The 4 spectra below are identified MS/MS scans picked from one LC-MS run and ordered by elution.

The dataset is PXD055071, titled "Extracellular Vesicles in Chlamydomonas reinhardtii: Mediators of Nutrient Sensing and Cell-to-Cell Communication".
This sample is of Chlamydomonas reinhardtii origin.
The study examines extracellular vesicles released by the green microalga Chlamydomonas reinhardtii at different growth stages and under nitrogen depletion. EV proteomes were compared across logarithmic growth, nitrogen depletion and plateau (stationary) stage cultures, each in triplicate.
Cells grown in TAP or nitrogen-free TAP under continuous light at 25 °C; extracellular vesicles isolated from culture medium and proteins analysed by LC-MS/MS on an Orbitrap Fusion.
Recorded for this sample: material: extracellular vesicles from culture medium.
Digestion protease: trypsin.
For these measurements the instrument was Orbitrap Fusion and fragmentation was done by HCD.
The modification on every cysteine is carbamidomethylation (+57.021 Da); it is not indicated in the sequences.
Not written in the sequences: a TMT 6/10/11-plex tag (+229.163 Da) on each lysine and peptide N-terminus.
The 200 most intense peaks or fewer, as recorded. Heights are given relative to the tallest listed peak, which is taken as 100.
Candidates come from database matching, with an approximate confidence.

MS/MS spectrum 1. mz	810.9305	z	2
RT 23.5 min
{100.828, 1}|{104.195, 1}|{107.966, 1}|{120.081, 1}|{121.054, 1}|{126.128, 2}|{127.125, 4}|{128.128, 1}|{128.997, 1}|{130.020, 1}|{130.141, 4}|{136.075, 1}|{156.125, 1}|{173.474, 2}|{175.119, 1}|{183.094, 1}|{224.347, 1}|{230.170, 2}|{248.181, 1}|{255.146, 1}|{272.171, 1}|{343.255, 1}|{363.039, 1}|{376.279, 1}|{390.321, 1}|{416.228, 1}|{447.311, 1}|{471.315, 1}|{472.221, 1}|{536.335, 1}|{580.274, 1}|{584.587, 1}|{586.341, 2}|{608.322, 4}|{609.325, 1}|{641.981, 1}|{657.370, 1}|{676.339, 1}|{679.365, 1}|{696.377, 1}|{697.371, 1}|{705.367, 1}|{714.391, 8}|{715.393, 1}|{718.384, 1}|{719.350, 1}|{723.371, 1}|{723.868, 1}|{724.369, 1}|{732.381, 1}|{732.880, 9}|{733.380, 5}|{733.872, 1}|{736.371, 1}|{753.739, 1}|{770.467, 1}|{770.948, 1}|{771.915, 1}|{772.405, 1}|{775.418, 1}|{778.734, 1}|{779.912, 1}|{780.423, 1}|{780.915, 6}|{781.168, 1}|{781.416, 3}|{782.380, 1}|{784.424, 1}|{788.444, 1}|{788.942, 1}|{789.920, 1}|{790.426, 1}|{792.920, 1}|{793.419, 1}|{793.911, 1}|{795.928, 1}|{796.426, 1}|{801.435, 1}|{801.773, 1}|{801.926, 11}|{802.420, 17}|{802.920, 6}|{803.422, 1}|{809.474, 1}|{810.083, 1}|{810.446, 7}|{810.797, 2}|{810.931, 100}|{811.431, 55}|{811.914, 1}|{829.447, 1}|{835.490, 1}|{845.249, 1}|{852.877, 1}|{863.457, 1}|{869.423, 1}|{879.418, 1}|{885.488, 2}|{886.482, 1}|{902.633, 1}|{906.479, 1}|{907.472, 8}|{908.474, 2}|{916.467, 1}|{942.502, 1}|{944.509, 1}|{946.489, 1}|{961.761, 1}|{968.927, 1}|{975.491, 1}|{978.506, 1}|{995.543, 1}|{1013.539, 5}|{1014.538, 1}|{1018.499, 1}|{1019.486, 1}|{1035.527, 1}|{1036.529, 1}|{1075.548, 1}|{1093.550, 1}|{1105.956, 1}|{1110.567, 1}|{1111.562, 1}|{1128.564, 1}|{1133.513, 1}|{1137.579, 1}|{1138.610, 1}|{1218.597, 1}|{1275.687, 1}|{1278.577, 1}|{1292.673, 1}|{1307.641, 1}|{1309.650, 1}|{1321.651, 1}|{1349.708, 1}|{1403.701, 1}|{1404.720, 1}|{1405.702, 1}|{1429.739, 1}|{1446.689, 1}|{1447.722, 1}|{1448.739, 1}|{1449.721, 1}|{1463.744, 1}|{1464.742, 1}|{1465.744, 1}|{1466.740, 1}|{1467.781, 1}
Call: LQDALDQGLSGPR and a sodium ion in place of a proton (+21.982 Da), position not fixed by the fragments
ID confidence: 90%
Competing matches: none
From protein: Ion transport domain-containing protein (CHLRE_10g434600v5, A0A2K3DA34)
Taxon: Chlamydomonas reinhardtii
What each peak is:
126.128 reporter ion
127.125 reporter ion
128.128 reporter ion
130.141 reporter ion
175.119 y(1)
230.170 cleaved tag
255.146 y(2)-NH3
272.171 y(2)
343.255 b(1)
416.228 y(4)
471.315 b(2)
586.341 y(6)
608.322 b(3)
609.325 b(3) M+1
679.365 b(4)
696.377 y(7)-H2O
697.371 y(7)-NH3
714.391 y(7)
715.393 y(7) M+1
775.418 b(5)-NH3
801.926 prec-H2O++
802.420 prec-NH3++
802.920 prec-NH3++ M+1
803.422 prec-NH3++ M+2
810.931 prec++
811.431 prec++ M+1
907.472 b(6)
908.474 b(6) M+1
942.502 y(9)
995.543 y(10)-H2O
1013.539 y(10)
1014.538 y(10) M+1
1018.499 b(7)-NH3
1035.527 b(7)
1036.529 b(7) M+1
1133.513 y(11)-NH3
1292.673 b(10)
1349.708 b(11)
1429.739 b(12)-NH3

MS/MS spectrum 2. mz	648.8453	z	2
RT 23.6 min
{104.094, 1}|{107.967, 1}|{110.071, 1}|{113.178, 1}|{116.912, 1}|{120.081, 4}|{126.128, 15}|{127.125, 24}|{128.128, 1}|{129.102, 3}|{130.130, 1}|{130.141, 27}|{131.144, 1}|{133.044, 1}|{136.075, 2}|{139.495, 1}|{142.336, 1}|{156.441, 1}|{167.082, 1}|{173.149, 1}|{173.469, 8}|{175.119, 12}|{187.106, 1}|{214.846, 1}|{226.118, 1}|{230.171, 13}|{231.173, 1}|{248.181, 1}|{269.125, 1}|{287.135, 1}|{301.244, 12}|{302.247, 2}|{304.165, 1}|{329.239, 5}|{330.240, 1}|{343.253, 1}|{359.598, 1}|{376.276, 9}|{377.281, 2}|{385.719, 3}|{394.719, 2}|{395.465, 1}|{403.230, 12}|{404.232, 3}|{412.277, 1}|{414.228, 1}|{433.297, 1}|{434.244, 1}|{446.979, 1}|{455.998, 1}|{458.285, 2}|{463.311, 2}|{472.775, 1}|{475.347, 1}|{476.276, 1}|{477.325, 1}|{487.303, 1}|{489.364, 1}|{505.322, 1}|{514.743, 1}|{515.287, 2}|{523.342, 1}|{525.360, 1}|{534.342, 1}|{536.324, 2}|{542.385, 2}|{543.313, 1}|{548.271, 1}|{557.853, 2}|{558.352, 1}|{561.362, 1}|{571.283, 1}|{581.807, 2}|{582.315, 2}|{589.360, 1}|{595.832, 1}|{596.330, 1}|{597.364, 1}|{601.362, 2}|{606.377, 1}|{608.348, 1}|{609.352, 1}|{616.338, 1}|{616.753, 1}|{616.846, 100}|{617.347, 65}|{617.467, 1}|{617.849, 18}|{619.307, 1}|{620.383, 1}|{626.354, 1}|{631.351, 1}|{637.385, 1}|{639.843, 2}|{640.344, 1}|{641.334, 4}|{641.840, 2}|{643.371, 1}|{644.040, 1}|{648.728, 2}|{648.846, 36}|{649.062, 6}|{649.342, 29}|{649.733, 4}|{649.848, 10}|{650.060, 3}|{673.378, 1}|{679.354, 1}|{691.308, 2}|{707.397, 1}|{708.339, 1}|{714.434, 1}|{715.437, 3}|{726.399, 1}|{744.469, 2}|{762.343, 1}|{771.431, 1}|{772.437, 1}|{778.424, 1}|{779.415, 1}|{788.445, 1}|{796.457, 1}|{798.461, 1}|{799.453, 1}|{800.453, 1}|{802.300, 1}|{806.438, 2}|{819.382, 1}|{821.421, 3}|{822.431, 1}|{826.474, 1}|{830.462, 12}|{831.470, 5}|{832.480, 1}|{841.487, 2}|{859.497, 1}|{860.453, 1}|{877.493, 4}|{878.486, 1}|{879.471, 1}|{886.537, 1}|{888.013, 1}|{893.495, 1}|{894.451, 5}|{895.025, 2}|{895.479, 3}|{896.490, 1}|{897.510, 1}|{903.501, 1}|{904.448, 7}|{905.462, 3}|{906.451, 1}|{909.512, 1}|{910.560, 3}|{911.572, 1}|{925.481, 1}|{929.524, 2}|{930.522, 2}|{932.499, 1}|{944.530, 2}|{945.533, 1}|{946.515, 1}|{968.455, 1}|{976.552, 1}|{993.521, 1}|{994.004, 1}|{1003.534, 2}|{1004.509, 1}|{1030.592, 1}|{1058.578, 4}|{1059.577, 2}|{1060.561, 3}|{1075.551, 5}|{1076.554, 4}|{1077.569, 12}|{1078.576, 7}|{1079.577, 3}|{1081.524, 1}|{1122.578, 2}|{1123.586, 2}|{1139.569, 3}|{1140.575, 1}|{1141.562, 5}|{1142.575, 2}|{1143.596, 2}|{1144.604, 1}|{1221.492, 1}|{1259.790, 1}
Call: VM(+15.99)LW(+3.99)DVER
ID confidence: 90%
Competing matches: none
Share of listed intensity explained: 64%
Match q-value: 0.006
From protein: Ion transport domain-containing protein (CHLRE_10g434600v5, A0A2K3DA34)
Taxon: Chlamydomonas reinhardtii
What each peak is:
126.128 reporter ion
127.125 reporter ion
128.128 reporter ion
130.130 reporter ion
130.141 reporter ion
131.144 reporter ion
175.119 y(1)
230.171 cleaved tag
231.173 cleaved tag M+1
287.135 y(2)-NH3
301.244 a(1)
302.247 a(1) M+1
304.165 y(2)
329.239 b(1)
330.240 b(1) M+1
403.230 y(3)
404.232 y(3) M+1
412.277 b(2)-CH4SO
476.276 b(2)
525.360 b(3)-CH4SO
561.362 a(3)
589.360 b(3)
616.846 prec-CH4SO++
617.347 prec-CH4SO++ M+1
617.849 prec-CH4SO++ M+2
639.843 prec-H2O++
640.344 prec-H2O++ M+1
648.846 prec++
649.342 prec++ M+1
649.848 prec++ M+2
691.308 y(5)-NH3
708.339 y(5)
715.437 b(4)-CH4SO
821.421 y(6)
822.431 y(6) M+1
830.462 b(5)-CH4SO
831.470 b(5)-CH4SO M+1
832.480 b(5)-CH4SO M+2
894.451 b(5)
968.455 y(7)
993.521 b(6)
1058.578 b(7)-CH4SO
1059.577 b(7)-CH4SO M+1
1122.578 b(7)
1123.586 b(7) M+1

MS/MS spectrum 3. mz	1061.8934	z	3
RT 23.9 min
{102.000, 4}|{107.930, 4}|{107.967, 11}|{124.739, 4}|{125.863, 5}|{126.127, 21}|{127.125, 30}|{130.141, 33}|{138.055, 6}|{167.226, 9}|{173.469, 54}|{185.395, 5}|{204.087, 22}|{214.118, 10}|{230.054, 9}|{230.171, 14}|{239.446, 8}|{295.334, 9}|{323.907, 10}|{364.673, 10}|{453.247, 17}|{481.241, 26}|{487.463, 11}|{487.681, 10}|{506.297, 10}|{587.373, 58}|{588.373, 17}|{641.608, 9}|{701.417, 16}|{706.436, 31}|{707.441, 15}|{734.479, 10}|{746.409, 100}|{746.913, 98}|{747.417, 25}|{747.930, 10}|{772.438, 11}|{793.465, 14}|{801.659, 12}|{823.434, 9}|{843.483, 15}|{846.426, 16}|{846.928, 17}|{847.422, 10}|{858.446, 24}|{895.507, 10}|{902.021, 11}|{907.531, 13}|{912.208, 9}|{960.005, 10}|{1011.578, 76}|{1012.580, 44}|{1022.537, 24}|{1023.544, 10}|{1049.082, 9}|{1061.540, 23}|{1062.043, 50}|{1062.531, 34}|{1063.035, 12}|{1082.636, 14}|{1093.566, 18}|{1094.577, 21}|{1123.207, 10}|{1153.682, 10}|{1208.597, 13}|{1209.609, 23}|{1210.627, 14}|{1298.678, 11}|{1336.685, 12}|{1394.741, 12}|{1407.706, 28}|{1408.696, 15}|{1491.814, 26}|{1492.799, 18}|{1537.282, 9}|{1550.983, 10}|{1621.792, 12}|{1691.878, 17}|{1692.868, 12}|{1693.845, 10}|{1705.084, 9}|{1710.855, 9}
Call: LSYISNDAN(+0.98)GAAVNAPPGSAAPAAANPGGK with an M+1 precursor
ID confidence: 90%
Competing matches: none
Share of listed intensity explained: 58%
From protein: PPM-type phosphatase domain-containing protein (CHLRE_01g030200v5, A8HQG8)
Taxon: Chlamydomonas reinhardtii
What each peak is:
126.127 reporter ion
127.125 reporter ion
130.141 reporter ion
214.118 internal VN
230.171 cleaved tag
481.241 internal PPGSAA
506.297 y(9)++
587.373 y(4)
588.373 y(4) M+1
701.417 y(5)
706.436 b(4)
707.441 b(4) M+1
746.409 y(15)++
746.913 y(15)++ M+1
747.417 y(15)++ M+2
772.438 y(6)
793.465 b(5)
843.483 y(7)
1011.578 y(9)
1012.580 y(9) M+1
1022.537 b(7)
1023.544 b(7) M+1
1082.636 y(10)
1093.566 b(8)
1094.577 b(8) M+1
1208.597 b(9)
1209.609 b(9) M+1
1336.685 b(11)
1394.741 y(14)
1407.706 b(12)
1491.814 y(15)
1691.878 b(15)
1692.868 b(15) M+1

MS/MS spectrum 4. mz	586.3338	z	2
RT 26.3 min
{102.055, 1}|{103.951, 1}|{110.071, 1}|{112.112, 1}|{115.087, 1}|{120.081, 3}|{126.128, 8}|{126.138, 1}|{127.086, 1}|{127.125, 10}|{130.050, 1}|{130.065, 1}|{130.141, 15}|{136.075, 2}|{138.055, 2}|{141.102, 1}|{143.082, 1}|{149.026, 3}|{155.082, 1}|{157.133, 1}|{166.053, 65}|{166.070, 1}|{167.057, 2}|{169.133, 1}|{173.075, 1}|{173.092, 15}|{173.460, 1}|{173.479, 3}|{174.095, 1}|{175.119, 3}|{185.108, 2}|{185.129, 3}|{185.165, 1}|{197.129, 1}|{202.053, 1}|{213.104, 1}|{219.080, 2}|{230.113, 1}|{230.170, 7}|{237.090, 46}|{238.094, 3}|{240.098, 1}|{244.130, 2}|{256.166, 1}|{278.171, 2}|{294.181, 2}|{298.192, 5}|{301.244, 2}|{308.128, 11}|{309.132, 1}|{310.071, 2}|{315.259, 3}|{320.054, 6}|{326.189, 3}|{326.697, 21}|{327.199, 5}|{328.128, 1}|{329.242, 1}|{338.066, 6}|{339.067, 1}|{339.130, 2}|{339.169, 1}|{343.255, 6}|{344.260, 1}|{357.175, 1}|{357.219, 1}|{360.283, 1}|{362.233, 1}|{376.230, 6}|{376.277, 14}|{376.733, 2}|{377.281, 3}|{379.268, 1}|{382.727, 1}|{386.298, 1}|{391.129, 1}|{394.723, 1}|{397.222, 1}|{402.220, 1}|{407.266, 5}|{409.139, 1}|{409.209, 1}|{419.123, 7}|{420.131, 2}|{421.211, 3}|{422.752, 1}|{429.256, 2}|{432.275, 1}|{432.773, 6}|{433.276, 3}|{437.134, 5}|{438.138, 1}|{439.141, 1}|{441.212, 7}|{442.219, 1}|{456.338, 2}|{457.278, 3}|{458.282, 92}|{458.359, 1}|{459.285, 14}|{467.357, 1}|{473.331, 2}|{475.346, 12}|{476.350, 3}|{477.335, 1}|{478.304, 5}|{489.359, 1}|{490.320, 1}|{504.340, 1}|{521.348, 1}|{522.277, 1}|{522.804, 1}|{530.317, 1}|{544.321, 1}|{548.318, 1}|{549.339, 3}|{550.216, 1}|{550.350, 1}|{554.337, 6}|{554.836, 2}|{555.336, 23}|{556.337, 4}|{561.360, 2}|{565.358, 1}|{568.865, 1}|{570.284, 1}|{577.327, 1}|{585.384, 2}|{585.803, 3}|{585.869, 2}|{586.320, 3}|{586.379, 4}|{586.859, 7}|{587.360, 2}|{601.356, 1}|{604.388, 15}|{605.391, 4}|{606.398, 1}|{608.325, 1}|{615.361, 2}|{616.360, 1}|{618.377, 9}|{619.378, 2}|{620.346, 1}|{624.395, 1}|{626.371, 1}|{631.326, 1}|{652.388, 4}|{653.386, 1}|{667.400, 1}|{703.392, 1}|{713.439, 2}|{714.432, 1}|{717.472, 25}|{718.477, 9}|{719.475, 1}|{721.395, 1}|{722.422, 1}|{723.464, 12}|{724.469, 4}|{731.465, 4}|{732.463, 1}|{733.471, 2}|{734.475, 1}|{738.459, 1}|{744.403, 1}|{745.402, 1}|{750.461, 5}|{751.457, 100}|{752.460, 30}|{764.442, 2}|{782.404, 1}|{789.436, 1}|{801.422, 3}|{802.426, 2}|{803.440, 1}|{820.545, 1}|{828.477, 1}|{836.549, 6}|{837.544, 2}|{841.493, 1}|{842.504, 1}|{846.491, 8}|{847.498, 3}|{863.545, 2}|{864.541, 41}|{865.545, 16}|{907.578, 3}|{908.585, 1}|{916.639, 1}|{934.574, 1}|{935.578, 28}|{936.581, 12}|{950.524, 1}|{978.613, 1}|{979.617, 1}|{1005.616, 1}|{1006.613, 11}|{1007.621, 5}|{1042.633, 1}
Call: LDPPVLAAM(+15.99)
ID confidence: 99%
Competing matches: none
Share of listed intensity explained: 65%
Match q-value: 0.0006
From protein: EF-hand domain-containing protein (CHLRE_03g200050v5, A8IXR0)
Taxon: Chlamydomonas reinhardtii
Specificity: one end was not made by the enzyme
What each peak is:
102.055 y(1)-CH4SO
115.087 internal AA-CO
126.128 reporter ion
127.125 reporter ion
130.141 reporter ion
143.082 internal AA
157.133 internal LA-CO
166.053 y(1)
167.057 y(1) M+1
169.133 internal PV-CO
173.092 y(2)-CH4SO
174.095 y(2)-CH4SO M+1
185.129 internal LA
197.129 internal PV
219.080 y(2)-H2O
230.170 cleaved tag
237.090 y(2)
238.094 y(2) M+1
244.130 y(3)-CH4SO
256.166 internal LAA
294.181 internal PPV
308.128 y(3)
309.132 y(3) M+1
315.259 a(1)
343.255 b(1)
344.260 b(1) M+1
407.266 internal PPVL
409.209 internal DPPV
421.211 y(4)
458.282 b(2)
459.285 b(2) M+1
478.304 internal PPVLA
549.339 internal PPVLAA
554.337 prec-CH4SO++
554.836 prec-CH4SO++ M+1
555.336 b(3)
556.337 b(3) M+1
577.327 prec-H2O++
624.395 a(4)
652.388 b(4)
653.386 b(4) M+1
723.464 a(5)
724.469 a(5) M+1
751.457 b(5)
752.460 b(5) M+1
836.549 a(6)
837.544 a(6) M+1
864.541 b(6)
865.545 b(6) M+1
907.578 a(7)
908.585 a(7) M+1
935.578 b(7)
936.581 b(7) M+1
1006.613 b(8)
1007.621 b(8) M+1